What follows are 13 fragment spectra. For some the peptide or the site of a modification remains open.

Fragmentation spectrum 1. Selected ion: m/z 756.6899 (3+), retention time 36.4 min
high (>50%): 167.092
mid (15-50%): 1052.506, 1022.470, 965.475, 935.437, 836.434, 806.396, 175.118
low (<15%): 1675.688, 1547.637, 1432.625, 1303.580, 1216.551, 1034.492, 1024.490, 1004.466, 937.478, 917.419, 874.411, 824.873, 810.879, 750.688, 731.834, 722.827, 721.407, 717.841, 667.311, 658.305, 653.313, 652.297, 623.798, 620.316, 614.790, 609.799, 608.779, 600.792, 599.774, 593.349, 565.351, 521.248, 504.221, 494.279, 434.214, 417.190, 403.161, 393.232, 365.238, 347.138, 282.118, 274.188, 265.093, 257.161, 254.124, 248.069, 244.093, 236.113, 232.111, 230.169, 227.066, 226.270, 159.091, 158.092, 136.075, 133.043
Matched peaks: y1 +R (175.118), y2 +V (274.188), y3 +C[+57.0215] (434.214), y4 +S (521.248), y5 +V (620.316), y6 +W (806.396), y7 +E (935.437), y8 +S (1022.470), y9 +H[+57.0215] (1216.551), y9^2 (608.779), y10 +S (1303.580), y10^2 (652.297), y11 +E (1432.625), y12 +D (1547.637), b1 +[+229.1629]-Y (393.232), b2 +T (494.279), b3 +V (593.349), b4 +Q (721.407), b5 +D (836.434), b6 +E (965.475), b7 +S (1052.506), b8^2 +H[+57.0215] (623.798), b9^2 +S (667.311), b10^2 +E (731.834), b11^2 +W (824.873), b12^2 +V (874.411), y1-NH3 (158.092), y2-NH3 (257.161), y3-NH3 (417.190), y4-NH3 (504.221), y7-H2O (917.419), y8-H2O (1004.466), y9-H2O^2 (599.774), b7-H2O (1034.492), b8-H2O^2 (614.790), b9-H2O^2 (658.305), b10-H2O^2 (722.827), a1 (365.238), a3 (565.351), a6 (937.478), parent-H2O^3 (750.688), internal QD (244.093), internal SC[+57.0215] (248.069), internal SH[+57.0215]-CO (254.124), internal SH[+57.0215] (282.118), internal VSC[+57.0215] (347.138), internal SEW (403.161), imm C(cam) (133.043), imm Y (136.075), imm W (159.091), cleaved tag (230.169)
Top candidate: [+229.1629]-YTVQDESH[+57.0215]SEWVSC[+57.0215]VR
ID confidence: 90%
PTMs: a TMT 6/10/11-plex tag on the N-terminus, carbamidomethylation on H8 and carbamidomethylation on C14 | Formula: C94[13C]4H147N26[15N]O33S | Calculated monoisotopic mass: 2267.0480 Da | Species: Homo sapiens

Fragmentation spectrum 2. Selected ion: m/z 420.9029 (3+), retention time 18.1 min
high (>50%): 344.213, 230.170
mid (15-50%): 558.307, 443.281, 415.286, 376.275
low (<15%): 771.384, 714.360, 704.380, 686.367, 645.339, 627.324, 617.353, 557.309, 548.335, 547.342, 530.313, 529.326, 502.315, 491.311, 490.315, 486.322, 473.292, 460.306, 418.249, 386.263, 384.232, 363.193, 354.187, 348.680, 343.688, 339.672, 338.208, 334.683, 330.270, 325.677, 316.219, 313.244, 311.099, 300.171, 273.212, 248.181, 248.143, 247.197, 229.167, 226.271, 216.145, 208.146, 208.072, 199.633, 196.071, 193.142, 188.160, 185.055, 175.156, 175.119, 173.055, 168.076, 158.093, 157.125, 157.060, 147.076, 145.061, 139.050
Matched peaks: y1 +K[+229.1629] (376.275), y2 +N (490.315), y3 +G (547.342), b1 +[+229.1629]-N (344.213), b2 +V (443.281), b3 +D (558.307), b4 +S (645.339), b5 +S[-18.0106] (714.360), b6 +G (771.384), y2-NH3 (473.292), y3-H2O (529.326), y4-NH3^2 (300.171), y5-NH3 (686.367), y5-NH3^2 (343.688), b4-H2O (627.324), a1 (316.219), a2 (415.286), a3 (530.313), internal SS[-18.0106]-H2O (139.050), internal SS[-18.0106] (157.060), cleaved tag (230.170)
Top candidate: [+229.1629]-NVDSS[-18.0106]GNK[+229.1629]
ID confidence: 80%
Next best: [+229.1629]-NVDS[-18.0106]SGNK[+229.1629] 5%
Species: Homo sapiens

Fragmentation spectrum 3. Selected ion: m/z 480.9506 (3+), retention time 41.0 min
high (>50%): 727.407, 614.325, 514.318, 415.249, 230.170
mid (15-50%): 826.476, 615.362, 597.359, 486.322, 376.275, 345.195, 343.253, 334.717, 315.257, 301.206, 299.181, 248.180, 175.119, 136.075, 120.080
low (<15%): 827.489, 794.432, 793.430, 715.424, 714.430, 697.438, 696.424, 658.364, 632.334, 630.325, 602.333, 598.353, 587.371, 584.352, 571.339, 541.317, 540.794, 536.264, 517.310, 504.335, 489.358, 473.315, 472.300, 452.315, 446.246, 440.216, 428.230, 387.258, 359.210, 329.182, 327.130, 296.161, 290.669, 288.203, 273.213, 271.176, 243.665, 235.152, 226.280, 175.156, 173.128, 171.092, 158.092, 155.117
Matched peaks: y1 +R (175.119), y2 +I (288.203), y4 +TQ (517.310), y5 +D[-18.0106] (614.325), y6 +L (727.407), y7 +V (826.476), b1 +[+229.1629]-A (301.206), b2 +N (415.249), b3 +V (514.318), b4 +T (615.362), b5 +V (714.430), y1-NH3 (158.092), y2-NH3 (271.176), b4-H2O (597.359), b5-H2O (696.424), a1 (273.213), a2 (387.258), a3 (486.322), a4 (587.371), internal D[-18.0106]TQ (327.130), internal LD[-18.0106]TQ (440.216), cleaved tag (230.170)
Top candidate: [+229.1629]-ANVTVLD[-18.0106]TQIR
ID confidence: 75%
Next best: [+229.1629]-ANVTVLDT[-18.0106]QIR 15%
Species: Homo sapiens

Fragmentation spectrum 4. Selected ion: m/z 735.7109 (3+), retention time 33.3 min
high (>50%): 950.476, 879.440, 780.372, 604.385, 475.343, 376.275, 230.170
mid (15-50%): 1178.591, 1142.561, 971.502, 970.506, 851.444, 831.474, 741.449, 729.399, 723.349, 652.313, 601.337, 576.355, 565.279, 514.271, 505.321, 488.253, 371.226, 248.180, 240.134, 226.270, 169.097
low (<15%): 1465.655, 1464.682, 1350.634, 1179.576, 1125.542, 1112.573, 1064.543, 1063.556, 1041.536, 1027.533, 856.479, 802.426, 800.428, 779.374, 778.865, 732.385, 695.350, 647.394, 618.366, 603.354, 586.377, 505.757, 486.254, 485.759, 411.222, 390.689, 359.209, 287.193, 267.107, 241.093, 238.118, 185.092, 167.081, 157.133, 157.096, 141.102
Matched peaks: y1 +K[+229.1629] (376.275), y2 +V (475.343), y3 +E (604.385), y4 +H (741.449), y4^2 (371.226), y5 +N[+0.9840] (856.479), y6 +N (970.506), y6^2 (485.759), y7 +G (1027.533), y7^2 (514.271), y8 +D (1142.561), b1 +[+229.1629]-G (287.193), b3 +YD (565.279), b4 +S (652.313), b5 +A (723.349), b6 +G (780.372), b7 +V (879.440), b8 +A (950.476), b9 +I (1063.556), b10 +D (1178.591), b13 +GNN[+0.9840] (1464.682), y3-H2O (586.377), y7-NH3^2 (505.757), y8-NH3 (1125.542), a5 (695.350), a7 (851.444), internal GV (157.096), internal HE (267.107), cleaved tag (230.170), y6 isotope (971.502)
Top candidate: [+229.1629]-GYDSAGVAIDGNN[+0.9840]HEVK[+229.1629]
ID confidence: 65%
Next best: [+229.1629]-GYDSAGVAIDGN[+0.9840]NHEVK[+229.1629] 35%
Species: Homo sapiens

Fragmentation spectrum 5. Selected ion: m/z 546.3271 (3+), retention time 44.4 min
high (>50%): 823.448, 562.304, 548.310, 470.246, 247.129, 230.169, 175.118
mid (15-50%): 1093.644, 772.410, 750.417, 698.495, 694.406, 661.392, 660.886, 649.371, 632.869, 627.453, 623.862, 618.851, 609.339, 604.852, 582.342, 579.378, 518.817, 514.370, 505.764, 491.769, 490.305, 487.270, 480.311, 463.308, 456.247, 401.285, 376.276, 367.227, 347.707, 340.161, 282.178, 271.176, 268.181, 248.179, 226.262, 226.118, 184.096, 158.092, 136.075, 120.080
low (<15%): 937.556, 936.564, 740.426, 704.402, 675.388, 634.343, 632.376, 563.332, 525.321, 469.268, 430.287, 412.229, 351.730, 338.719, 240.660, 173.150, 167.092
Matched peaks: y1 +R (175.118), y3 +LL (401.285), y4 +L (514.370), y5 +L (627.453), y6 +A (698.495), y8^2 +SH[+57.0215] (490.305), y9^2 +G (518.817), y10 +G (1093.644), y12^2 +GL (632.376), y13^2 +G (660.886), b8^2 (470.246), b9^2 +A (505.764), b10^2 +L (562.304), b11^2 +L (618.851), b12^2 +L (675.388), y1-NH3 (158.092), y2-NH3 (271.176), y12-NH3^2 (623.862), cleaved tag (230.169), y13^2 isotope (661.392)
Top candidate: [+229.1629]-SGGLGGSH[+57.0215]ALLLLR
ID confidence: 70%

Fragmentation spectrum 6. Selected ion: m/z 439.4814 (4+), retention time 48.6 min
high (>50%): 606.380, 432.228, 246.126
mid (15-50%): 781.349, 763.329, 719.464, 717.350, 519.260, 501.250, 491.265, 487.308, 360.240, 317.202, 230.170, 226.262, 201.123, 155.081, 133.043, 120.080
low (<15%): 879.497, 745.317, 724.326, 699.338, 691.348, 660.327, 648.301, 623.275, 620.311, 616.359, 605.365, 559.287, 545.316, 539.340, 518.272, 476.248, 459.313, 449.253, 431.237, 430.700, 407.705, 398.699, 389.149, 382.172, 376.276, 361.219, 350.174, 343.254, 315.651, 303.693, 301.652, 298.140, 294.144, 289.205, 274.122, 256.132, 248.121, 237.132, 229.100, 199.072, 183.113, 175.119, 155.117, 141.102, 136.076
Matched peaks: y1 +K[+229.1629] (376.276), y2 +T[-18.0106] (459.313), y3 +F (606.380), y3^2 (303.693), y4 +L (719.464), y4^2 (360.240), y5 +C[+57.0215] (879.497), b1 +[+229.1629]-S (317.202), b2 +D (432.228), b3 +S (519.260), b4 +E (648.301), b5 +D (763.329), b3-H2O (501.250), b5-H2O (745.317), a1 (289.205), a3 (491.265), a4 (620.311), internal IC[+57.0215]-CO (246.126), internal IC[+57.0215] (274.122), internal DIC[+57.0215] (389.149), imm F (120.080), imm C(cam) (133.043), cleaved tag (230.170)
Top candidate: [+229.1629]-SDSEDIC[+57.0215]LFT[-18.0106]K[+229.1629]
ID confidence: 90%
PTMs: a TMT 6/10/11-plex tag on the N-terminus, carbamidomethylation on C7, dehydration on T10 and a TMT 6/10/11-plex tag on K11 | Formula: C71[13C]8H125N15[15N]2O25S | Calculated monoisotopic mass: 1753.8962 Da | Species: Homo sapiens

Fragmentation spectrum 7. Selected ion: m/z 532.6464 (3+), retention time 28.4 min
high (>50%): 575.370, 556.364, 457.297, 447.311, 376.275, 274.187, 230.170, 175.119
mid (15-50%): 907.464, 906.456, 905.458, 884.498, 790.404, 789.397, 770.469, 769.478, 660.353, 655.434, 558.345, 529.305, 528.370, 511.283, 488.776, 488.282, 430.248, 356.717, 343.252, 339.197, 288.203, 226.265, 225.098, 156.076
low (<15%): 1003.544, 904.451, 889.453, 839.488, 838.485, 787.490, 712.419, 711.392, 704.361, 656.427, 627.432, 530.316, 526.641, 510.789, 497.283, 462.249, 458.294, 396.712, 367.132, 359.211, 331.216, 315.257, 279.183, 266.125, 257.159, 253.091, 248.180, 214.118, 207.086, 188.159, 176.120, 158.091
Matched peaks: y1 +K[+229.1629] (376.275), y2 +A (447.311), y3 +Q (575.370), y4 +H (712.419), y4^2 (356.717), b1 +[+229.1629]-I (343.252), b2 +N (457.297), b3 +V (556.364), b4 +V (655.434), b5 +N (769.478), b6 +N[+0.9840] (884.498), b7^2 +H (511.283), y3-NH3 (558.345), b7-H2O (1003.544), a1 (315.257), a3 (528.370), parent-H2O^3 (526.641), internal NV (214.118), internal N[+0.9840]H-CO (225.098), internal N[+0.9840]H (253.091), internal HQ (266.125), internal NN[+0.9840]H (367.132), cleaved tag (230.170)
Top candidate: [+229.1629]-INVVNN[+0.9840]HQAK[+229.1629]
ID confidence: 75%
Next best: [+229.1629]-INVVN[+0.9840]NHQAK[+229.1629] 25%
Species: Homo sapiens

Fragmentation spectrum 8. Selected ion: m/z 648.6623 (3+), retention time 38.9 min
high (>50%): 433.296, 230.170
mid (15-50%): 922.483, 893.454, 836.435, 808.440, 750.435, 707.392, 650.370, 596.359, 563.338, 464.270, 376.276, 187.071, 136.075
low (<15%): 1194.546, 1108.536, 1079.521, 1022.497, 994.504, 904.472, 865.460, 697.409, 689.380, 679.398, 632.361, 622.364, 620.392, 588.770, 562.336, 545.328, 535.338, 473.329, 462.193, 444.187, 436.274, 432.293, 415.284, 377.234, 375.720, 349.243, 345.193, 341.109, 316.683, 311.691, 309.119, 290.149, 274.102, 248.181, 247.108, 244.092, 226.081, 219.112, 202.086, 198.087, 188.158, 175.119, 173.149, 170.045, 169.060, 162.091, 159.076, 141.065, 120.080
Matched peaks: y1 +K[+229.1629] (376.276), y2 +G (433.296), y3 +Y (596.359), y4 +T[-18.0106] (679.398), y5 +A (750.435), y5^2 (375.720), y6 +D (865.460), y7 +G (922.483), y9 +GE (1108.536), b1 +[+229.1629]-F (377.234), b2 +S (464.270), b3 +V (563.338), b4 +S (650.370), b5 +G (707.392), b6 +E (836.435), b7 +G (893.454), b8 +E (1022.497), b9 +G (1079.521), b10 +D (1194.546), y2-H2O (415.284), y7-H2O (904.472), b3-H2O (545.328), b4-H2O (632.361), b5-H2O (689.380), a1 (349.243), a2 (436.274), a3 (535.338), a6 (808.440), a8 (994.504), internal GE-CO (159.076), internal GE-H2O (169.060), internal GE (187.071), internal T[-18.0106]Y-CO (219.112), internal GEG-H2O (226.081), internal GEG (244.092), internal T[-18.0106]Y (247.108), internal SGE (274.102), imm F (120.080), imm Y (136.075), cleaved tag (230.170)
Top candidate: [+229.1629]-FSVSGEGEGDAT[-18.0106]YGK[+229.1629]
ID confidence: 85%
PTMs: a TMT 6/10/11-plex tag on the N-terminus, dehydration on T12 and a TMT 6/10/11-plex tag on K15 | Formula: C80[13C]8H132N18[15N]2O29 | Calculated monoisotopic mass: 1942.9678 Da | Species: Aequorea victoria

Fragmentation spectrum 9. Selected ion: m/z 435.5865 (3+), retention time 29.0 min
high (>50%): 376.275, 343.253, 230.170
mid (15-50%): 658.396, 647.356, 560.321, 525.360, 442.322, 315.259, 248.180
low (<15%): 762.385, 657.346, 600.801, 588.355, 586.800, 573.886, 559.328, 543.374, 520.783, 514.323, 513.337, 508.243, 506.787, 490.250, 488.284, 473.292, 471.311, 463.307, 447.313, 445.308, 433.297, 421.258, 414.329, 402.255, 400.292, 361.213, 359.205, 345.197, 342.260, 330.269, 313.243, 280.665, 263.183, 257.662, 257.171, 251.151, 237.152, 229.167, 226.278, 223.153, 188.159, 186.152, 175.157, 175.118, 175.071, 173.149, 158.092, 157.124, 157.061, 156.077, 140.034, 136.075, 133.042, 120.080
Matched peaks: y1 +K[+229.1629] (376.275), y2 +S (463.307), y3 +D[-18.0106] (560.321), y3^2 (280.665), y4 +S (647.356), y5 +D (762.385), b1 +[+229.1629]-I (343.253), b2 +V (442.322), b3 +T (543.374), b4 +D (658.396), y2-H2O^2 (223.153), b3-H2O (525.360), a1 (315.259), a2 (414.329), cleaved tag (230.170)
Top candidate: [+229.1629]-IVTDSD[-18.0106]SK[+229.1629]
ID confidence: 75%
Next best: [+229.1629]-IVTDS[-18.0106]DSK[+229.1629] 15%
Species: Homo sapiens

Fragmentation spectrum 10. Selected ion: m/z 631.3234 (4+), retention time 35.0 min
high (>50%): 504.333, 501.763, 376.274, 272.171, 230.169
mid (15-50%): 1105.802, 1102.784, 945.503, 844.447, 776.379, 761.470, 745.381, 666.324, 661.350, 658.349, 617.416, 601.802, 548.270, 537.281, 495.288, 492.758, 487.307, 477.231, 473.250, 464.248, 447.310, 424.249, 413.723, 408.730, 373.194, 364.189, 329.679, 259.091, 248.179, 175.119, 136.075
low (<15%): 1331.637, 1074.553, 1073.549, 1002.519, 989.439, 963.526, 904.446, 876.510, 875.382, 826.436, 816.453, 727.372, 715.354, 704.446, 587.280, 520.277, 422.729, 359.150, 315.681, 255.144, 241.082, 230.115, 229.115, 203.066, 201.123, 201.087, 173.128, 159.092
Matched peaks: y1 +K[+229.1629] (376.274), y2 +Q (504.333), y3 +L (617.416), y4 +S (704.446), y5 +G (761.470), y7 +SN[+0.9840] (963.526), b2 +[+229.1629]-GH (424.249), b3 +A (495.288), b4 +Y (658.349), b4^2 (329.679), b5 +S (745.381), b5^2 (373.194), b6 +V (844.447), b6^2 (422.729), b7 +T (945.503), b7^2 (473.250), b8 +G (1002.519), b8^2 (501.763), b9 +A (1073.549), b9^2 (537.281), b10^2 +E (601.802), b11 +E (1331.637), b11^2 (666.324), y2-NH3 (487.307), y8-H2O (1074.553), b5-H2O (727.372), b5-H2O^2 (364.189), b6-H2O (826.436), b6-H2O^2 (413.723), b7-H2O^2 (464.248), b8-H2O^2 (492.758), a6 (816.453), internal VT-CO (173.128), internal AE (201.087), internal VT (201.123), internal SN[+0.9840] (203.066), internal EV (229.115), internal TGA (230.115), internal EE-H2O (241.082), internal EE (259.091), imm Y (136.075), cleaved tag (230.169)
Top candidate: [+229.1629]-GHAYSVTGAEEVESN[+0.9840]GSLQK[+229.1629]
ID confidence: 98%
PTMs: a TMT 6/10/11-plex tag on the N-terminus, deamidation on N15 and a TMT 6/10/11-plex tag on K20 | Formula: C102[13C]8H174N26[15N]2O39 | Calculated monoisotopic mass: 2521.2702 Da | Species: Homo sapiens

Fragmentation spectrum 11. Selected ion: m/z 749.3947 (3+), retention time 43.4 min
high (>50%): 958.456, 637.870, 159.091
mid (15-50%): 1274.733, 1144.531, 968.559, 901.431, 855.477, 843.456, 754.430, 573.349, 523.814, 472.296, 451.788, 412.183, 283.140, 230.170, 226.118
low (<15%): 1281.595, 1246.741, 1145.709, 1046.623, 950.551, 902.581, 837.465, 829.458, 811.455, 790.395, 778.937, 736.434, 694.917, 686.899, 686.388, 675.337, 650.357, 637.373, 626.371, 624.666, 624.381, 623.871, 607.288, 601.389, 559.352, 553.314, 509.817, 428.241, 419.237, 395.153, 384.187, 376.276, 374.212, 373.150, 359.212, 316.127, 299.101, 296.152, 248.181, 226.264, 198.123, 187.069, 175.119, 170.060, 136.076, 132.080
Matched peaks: b4^2 (451.788), b6 +GS (1046.623), b6^2 (523.814), b7^2 +V (573.349), b8 +E (1274.733), b8^2 (637.870), b11^2 +PQG (778.937), b12^2 +E (843.456), a8 (1246.741), internal PQG (283.140), internal GEW (373.150), internal EPQG (412.183), imm W (159.091), cleaved tag (230.170)
Top candidate: [+229.1629]-K[+229.1629]VTN[+0.9840]GSVEPQGEWEGAV
ID confidence: 80%

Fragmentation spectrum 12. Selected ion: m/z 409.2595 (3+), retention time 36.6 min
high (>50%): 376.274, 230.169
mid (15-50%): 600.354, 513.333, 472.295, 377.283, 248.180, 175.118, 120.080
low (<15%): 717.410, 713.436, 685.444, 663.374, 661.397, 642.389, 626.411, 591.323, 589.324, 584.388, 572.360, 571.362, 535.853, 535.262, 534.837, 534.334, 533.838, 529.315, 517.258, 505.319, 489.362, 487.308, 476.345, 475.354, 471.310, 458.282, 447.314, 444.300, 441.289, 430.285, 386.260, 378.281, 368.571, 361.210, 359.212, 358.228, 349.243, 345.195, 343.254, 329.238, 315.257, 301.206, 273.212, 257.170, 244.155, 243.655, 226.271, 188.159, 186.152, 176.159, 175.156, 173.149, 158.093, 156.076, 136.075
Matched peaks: y1 +K[+229.1629] (376.274), y2 +H (513.333), y2^2 (257.170), b1 +[+229.1629]-A (301.206), b3 +LG (471.310), b4 +L (584.388), b5 +Q[+0.9840] (713.436), a1 (273.212), a5 (685.444), cleaved tag (230.169)
Top candidate: [+229.1629]-ALGLQ[+0.9840]HK[+229.1629]
ID confidence: 75%

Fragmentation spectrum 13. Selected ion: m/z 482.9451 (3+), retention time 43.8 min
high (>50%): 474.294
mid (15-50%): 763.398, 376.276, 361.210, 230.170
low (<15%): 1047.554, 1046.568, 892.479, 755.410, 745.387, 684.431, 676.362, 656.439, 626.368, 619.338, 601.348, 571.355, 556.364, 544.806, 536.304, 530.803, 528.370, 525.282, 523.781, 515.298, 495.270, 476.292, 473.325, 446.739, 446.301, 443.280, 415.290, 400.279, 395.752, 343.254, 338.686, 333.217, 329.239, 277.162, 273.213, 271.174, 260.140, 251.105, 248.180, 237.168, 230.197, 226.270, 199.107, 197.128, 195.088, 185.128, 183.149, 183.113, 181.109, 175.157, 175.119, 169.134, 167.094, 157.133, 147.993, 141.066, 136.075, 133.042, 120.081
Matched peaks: y1 +K[+229.1629] (376.276), y2 +C[+57.0215] (536.304), y3 +T[-18.0106] (619.338), y4 +G (676.362), y4^2 (338.686), y5 +S (763.398), b1 +[+229.1629]-M (361.210), b2 +L (474.294), b3 +P (571.355), b4 +I (684.431), y2-NH3^2 (260.140), y5-H2O (745.387), a1 (333.217), a2 (446.301), a4 (656.439), internal GT[-18.0106] (141.066), imm C(cam) (133.042), cleaved tag (230.170)
Top candidate: [+229.1629]-MLPISGT[-18.0106]C[+57.0215]K[+229.1629]
ID confidence: 85%
PTMs: a TMT 6/10/11-plex tag on the N-terminus, dehydration on T7, carbamidomethylation on C8 and a TMT 6/10/11-plex tag on K9 | Formula: C58[13C]8H113N13[15N]2O16S2 | Calculated monoisotopic mass: 1445.8140 Da | Species: Homo sapiens

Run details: The analysed material came from Homo sapiens. Conditions of this sample: strain: SaOS-2; material: osteosarcoma cells; tmt mix: MST4 overexpression and empty vector control, three replicates each. Proteolytic enzyme: trypsin. For these measurements the instrument was Orbitrap Fusion and fragmentation was done by HCD.